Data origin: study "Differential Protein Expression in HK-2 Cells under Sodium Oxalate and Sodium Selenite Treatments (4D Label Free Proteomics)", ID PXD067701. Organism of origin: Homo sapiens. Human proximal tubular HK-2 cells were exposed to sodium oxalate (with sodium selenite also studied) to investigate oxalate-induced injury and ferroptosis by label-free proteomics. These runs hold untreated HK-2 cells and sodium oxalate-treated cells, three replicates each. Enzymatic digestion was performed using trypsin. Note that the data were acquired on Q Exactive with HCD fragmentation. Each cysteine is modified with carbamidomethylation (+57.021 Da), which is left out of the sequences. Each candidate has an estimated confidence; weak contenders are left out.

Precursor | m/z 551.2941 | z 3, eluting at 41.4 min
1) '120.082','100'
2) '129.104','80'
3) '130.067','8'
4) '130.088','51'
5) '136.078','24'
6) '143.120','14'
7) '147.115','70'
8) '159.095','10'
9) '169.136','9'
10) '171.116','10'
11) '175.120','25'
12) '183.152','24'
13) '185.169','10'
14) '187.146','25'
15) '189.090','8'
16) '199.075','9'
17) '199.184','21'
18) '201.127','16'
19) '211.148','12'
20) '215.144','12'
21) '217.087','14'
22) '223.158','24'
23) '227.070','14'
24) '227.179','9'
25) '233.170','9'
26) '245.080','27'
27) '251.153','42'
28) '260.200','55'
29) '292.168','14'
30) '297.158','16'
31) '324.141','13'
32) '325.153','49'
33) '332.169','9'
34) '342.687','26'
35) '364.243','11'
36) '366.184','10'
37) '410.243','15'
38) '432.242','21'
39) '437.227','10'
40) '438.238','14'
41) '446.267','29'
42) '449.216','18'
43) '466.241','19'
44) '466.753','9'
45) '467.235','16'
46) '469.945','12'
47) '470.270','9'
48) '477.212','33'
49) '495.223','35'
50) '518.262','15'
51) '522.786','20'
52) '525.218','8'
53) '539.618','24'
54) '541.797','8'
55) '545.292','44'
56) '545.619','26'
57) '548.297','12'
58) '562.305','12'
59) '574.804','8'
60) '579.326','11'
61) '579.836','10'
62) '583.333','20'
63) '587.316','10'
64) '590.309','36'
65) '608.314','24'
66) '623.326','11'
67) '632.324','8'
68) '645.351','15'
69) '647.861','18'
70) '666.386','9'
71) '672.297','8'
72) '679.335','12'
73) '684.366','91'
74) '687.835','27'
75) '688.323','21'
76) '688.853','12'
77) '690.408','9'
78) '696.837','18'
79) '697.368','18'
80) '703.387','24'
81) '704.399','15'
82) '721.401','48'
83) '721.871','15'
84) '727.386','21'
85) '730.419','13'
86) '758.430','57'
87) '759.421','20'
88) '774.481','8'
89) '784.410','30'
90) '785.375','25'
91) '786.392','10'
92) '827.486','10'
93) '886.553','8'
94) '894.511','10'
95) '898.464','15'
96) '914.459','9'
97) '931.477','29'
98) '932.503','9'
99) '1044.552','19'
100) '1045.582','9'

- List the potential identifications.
  #1 EDLHILFSNHGEIK (99%)

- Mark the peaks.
  imm(F) 120.082
y1-18 129.104
y1 147.115
y2 260.200
y1-17 130.088
b6 721.401
p-18^3 545.292
LH internal 251.153
b5-18 590.309
b4 495.223
b4-18 477.212
y7 784.410
y4 446.267
y8 931.477
b2 245.080
b12-18^2 687.835
p-17^3 545.619
LH-28 internal 223.158
b6-18 703.387
b5 608.314
b12-17^2 688.323
IL-28 internal 199.184
y11^3 432.242
y5 583.333
y9^2 522.786
y8^2 466.241
y9 1044.552
b12^2 696.837
y6 697.368
y11^2 647.861
y12^2 704.399
a2 217.087
b2-18 227.070
y5^2 292.168
y10^2 579.326
DLH internal 366.184
IL internal 227.179
y8-17 914.459
b11^2 632.324